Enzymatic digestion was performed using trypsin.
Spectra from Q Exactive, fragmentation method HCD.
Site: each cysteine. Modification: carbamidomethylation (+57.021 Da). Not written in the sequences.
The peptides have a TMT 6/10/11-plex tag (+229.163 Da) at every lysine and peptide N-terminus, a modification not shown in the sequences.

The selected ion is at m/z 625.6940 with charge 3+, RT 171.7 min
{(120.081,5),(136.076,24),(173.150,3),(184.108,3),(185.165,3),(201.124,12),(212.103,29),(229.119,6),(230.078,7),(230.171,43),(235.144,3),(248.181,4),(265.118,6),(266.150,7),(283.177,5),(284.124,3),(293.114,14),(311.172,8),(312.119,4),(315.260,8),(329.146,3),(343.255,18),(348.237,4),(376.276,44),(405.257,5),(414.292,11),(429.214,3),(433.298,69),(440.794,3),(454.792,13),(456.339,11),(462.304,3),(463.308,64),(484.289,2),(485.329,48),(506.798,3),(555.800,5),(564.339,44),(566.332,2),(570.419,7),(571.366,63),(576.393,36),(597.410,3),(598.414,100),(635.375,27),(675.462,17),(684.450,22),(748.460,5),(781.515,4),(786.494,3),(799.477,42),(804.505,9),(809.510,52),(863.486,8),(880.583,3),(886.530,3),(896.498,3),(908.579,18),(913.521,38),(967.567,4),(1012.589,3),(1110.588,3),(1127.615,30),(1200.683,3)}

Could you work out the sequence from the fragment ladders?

Neutral precursor mass: 1874.060 Da, from m/z 625.6940 at charge 3+.

y series, reading in from the C-terminus, initial value water plus a proton (19.018):
y1 376.276: +357.258 = K(+229.16)
y2 433.298: +57.022 = G
y3 564.339: +131.041 = M
y4 635.375: +71.036 = A
y5 748.460: +113.085 = L/I
y6 863.486: +115.026 = D
Intact peptide (MH+) less the final y ion: 1011.58 = a gap of unknown composition

b-ion series, N-terminus onward, starting at 1.007 (a proton):
b1 343.255: +342.248 = L/I with the terminal +229.16
b2 456.339: +113.084 = L/I
b3 571.366: +115.027 = D
b4 684.450: +113.084 = L/I
b5 799.477: +115.027 = D
b6 913.521: +114.044 = N
b7 1012.589: +99.068 = V
b8 1127.615: +115.026 = D

It matches ILDIDNVDLAMGK, which is 1874.059 Da by calculation. The steps do not tell L from I, so the letters chosen there are not shown by the ladders.

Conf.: very strong
What each peak is: internal LD-CO = 201.124, internal LD = 229.119, internal DN = 230.078, cleaved tag = 230.171, a1+ = 315.260, internal DNV = 329.146, b1+ = 343.255, y1+ = 376.276, y2+ = 433.298, b2+ = 456.339, y3+ = 564.339, b3+ = 571.366, y4+ = 635.375, b4+ = 684.450, y5+ = 748.460, b5+ = 799.477, y6+ = 863.486, b6-NH3+ = 896.498, b6+ = 913.521, b7+ = 1012.589, b8-NH3+ = 1110.588, b8+ = 1127.615
Probably mixed in: LAALPNVYEVISK [z=3] - b2+ = 414.292, y2+ = 463.308, b3+ = 485.329, y3+ = 576.393, b4+ = 598.414, y4+ = 675.462, y5+ = 804.505, b6+ = 809.510, b7+ = 908.579, y6+ = 967.567, b9+ = 1200.683